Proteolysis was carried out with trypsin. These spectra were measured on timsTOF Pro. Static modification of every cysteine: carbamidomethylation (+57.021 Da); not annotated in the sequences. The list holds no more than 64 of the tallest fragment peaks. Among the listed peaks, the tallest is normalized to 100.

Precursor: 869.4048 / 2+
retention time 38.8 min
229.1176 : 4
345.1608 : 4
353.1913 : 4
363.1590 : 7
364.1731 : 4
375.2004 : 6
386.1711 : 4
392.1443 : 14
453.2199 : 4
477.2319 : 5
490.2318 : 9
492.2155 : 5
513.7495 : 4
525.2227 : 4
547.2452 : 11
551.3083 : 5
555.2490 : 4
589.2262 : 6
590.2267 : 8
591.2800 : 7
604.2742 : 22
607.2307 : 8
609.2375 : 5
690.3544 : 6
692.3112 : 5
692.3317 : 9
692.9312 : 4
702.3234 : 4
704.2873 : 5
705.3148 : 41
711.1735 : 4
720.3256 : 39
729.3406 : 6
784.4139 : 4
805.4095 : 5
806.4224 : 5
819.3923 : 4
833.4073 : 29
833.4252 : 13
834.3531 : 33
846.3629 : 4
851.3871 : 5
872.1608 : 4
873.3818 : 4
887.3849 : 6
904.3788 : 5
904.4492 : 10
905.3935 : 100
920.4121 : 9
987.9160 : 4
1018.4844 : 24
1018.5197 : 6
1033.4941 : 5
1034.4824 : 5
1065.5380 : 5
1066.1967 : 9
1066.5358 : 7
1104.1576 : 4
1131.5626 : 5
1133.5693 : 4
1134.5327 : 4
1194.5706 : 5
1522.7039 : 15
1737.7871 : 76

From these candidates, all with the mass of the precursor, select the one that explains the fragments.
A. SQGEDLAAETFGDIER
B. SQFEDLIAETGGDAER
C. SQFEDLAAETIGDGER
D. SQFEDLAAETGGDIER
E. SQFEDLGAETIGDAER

SQFEDLIAETGGDAER, labeled B.

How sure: 99%
Ions assigned: y3 375.2004 | y4 490.2318 | y5 547.2452 | y6 604.2742 | y7 705.3148 | y8 834.3531 | y9 905.3935 | y10 1018.4844 | y11 1131.5626 | y14 1522.7039 | b4 492.2155 | b5 607.2307 | b6 720.3256 | b7 833.4073 | b8 904.4492 | b9 1033.4941 | b10 1134.5327 | y9-H2O 887.3849 | b3-H2O 345.1608 | b5-H2O 589.2262 | a6 692.3317 | a7 805.4095 | int. DL 229.1176 | int. FED 392.1443